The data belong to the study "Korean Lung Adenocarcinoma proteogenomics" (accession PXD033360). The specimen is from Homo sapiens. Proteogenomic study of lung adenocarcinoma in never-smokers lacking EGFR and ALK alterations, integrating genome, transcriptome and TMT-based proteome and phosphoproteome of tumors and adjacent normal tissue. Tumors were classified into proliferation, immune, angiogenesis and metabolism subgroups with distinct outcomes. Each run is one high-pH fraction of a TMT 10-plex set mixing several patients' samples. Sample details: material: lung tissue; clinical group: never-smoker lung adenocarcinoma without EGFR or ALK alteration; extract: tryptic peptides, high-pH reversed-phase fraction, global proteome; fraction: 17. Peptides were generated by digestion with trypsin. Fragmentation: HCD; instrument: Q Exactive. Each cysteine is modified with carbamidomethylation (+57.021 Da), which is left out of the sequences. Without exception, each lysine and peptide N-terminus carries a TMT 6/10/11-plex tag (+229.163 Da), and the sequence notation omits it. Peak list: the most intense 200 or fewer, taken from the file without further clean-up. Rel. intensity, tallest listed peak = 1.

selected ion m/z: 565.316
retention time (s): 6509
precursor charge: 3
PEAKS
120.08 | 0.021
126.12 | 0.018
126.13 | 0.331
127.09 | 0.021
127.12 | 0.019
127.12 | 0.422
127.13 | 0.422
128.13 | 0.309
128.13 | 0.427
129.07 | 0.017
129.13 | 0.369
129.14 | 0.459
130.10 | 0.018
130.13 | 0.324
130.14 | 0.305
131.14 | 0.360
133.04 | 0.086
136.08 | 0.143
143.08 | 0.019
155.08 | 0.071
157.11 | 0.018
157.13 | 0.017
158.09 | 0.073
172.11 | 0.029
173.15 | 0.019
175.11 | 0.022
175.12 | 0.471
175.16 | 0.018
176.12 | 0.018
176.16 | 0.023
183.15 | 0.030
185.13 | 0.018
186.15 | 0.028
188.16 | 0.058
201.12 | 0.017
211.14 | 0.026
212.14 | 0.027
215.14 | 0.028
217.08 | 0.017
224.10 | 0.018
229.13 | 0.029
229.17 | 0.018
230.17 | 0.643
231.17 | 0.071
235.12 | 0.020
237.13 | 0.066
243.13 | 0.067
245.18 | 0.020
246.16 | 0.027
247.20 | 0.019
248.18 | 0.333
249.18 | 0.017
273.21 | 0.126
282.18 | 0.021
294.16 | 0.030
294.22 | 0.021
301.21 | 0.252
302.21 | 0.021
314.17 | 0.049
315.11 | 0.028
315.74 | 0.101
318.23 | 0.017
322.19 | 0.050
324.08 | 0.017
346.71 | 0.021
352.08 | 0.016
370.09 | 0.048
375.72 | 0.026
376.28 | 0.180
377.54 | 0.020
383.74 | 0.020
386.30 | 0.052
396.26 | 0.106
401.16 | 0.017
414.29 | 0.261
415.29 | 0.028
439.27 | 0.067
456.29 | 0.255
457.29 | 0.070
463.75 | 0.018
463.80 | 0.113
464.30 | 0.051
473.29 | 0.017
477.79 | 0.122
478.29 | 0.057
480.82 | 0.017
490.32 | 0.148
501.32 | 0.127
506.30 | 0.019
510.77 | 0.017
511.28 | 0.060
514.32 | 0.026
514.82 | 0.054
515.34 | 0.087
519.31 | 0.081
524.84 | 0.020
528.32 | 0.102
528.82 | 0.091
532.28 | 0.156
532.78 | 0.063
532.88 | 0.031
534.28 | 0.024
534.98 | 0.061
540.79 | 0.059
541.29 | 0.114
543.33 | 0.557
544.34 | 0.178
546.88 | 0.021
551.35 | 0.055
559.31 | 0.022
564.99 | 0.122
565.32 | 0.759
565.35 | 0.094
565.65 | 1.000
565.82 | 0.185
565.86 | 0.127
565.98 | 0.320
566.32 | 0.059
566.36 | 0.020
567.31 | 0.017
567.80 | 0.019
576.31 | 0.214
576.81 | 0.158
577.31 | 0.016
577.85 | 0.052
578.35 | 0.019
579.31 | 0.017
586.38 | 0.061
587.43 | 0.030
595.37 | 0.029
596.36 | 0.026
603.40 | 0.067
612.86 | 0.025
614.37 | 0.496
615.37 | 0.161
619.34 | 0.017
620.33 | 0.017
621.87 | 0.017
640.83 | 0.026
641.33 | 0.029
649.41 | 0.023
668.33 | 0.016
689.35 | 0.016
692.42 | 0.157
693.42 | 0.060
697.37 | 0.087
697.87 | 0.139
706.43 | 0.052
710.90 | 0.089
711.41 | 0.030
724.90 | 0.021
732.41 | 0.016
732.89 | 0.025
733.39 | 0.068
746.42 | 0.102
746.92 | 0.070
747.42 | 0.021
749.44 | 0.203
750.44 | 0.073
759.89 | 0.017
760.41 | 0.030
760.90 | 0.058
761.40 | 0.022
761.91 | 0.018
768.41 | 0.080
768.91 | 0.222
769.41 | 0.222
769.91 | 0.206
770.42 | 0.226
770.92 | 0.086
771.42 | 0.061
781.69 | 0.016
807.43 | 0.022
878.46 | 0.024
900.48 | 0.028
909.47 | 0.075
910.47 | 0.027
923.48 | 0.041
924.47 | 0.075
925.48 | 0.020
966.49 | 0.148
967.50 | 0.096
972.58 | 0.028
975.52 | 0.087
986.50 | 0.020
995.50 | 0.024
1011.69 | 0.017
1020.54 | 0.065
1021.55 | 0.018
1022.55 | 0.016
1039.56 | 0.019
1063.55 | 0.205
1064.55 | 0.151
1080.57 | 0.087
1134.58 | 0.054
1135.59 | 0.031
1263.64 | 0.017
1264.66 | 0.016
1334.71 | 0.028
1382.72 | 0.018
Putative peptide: ALEAPGCGPRPLAR
Estimated confidence: very strong, 99%
Mods: only the fixed ones; Chemical formula: C70[13C]4H125N22[15N]O20S; Calculated monoisotopic mass: 1692.9296 Da; Intensity explained: 67%; Bonds covered: 9 of 13; Observed mass: 1692.926 Da; Order taken from the database: P5-G6, G8-R10, P11-L12
Annotation: 126.12 -> tag reporter, 126.13 -> tag reporter, 127.09 -> internal PG-CO, 127.12 -> tag reporter, 127.12 -> tag reporter, 127.13 -> tag reporter, 128.13 -> tag reporter, 128.13 -> tag reporter, 129.13 -> tag reporter, 129.14 -> tag reporter, 130.13 -> tag reporter, 130.14 -> tag reporter, 131.14 -> tag reporter, 133.04 -> Imm-C(cam), 155.08 -> internal PG, 157.11 -> y1-H2O, 157.13 -> internal LA-CO, 158.09 -> y1-NH3, 175.12 -> y1, 176.12 -> y1 isotope, 183.15 -> internal PL-CO, 185.13 -> internal LA, 211.14 -> internal PL, 215.14 -> internal LE-CO, 229.13 -> y2-NH3, 230.17 -> whole tag, 231.17 -> whole tag isotope, 243.13 -> internal LE, 246.16 -> y2, 273.21 -> a1, 282.18 -> internal PLA, 301.21 -> b1, 302.21 -> b1 isotope, 314.17 -> internal LEA, 315.11 -> internal PGC, 346.71 -> y6-NH3^2+, 383.74 -> y7^2+, 386.30 -> a2, 414.29 -> b2, 415.29 -> b2 isotope, 439.27 -> y4-NH3, 456.29 -> y4, 457.29 -> y4 isotope, 463.75 -> y8^2+, 464.30 -> internal PRPL, 515.34 -> a3, 532.28 -> y10-NH3^2+, 532.78 -> y10-NH3^2+ isotope, 540.79 -> y10^2+, 543.33 -> b3, 544.34 -> b3 isotope, 559.31 -> prec-H2O^3+, 565.32 -> prec^3+, 565.65 -> prec^3+ isotope, 565.98 -> prec^3+ 2nd isotope, 566.32 -> prec^3+ 3rd isotope, 567.80 -> y11-NH3^2+, 576.31 -> y11^2+, 576.81 -> y11^2+ isotope, 577.31 -> y11^2+ 2nd isotope, 586.38 -> a4, 595.37 -> y5-NH3, 614.37 -> b4, 615.37 -> b4 isotope, 640.83 -> y12^2+, 641.33 -> y12^2+ isotope, 692.42 -> y6-NH3, 693.42 -> y6-NH3 isotope, 697.37 -> y13^2+, 697.87 -> y13^2+ isotope, 724.90 -> b12^2+, 749.44 -> y7-NH3, 750.44 -> y7-NH3 isotope, 909.47 -> y8-NH3, 910.47 -> y8-NH3 isotope, 966.49 -> y9-NH3, 967.50 -> y9-NH3 isotope, 1063.55 -> y10-NH3, 1064.55 -> y10-NH3 isotope, 1080.57 -> y10, 1134.58 -> y11-NH3, 1135.59 -> y11-NH3 isotope